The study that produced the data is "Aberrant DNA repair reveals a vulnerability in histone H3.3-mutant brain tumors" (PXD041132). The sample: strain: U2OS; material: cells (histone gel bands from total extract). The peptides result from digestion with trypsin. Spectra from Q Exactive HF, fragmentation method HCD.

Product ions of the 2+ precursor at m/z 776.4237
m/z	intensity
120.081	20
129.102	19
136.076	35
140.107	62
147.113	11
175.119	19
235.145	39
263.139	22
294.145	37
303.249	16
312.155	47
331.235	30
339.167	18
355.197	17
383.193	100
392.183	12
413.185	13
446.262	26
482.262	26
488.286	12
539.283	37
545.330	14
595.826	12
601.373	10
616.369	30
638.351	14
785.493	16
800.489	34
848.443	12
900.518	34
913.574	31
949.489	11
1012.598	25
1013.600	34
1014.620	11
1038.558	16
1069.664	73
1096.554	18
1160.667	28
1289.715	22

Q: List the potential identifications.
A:
- VYEFLDK[Propionyl]LDVVR (prob. 90%)

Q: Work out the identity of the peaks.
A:
* 120.081 = imm. F
* 136.076 = imm. Y
* 175.119 = y1
* 235.145 = a2
* 263.139 = b2
* 392.183 = b3
* 488.286 = y4
* 601.373 = y5
* 785.493 = y6
* 900.518 = y7
* 1013.600 = y8
* 1160.667 = y9
* 1289.715 = y10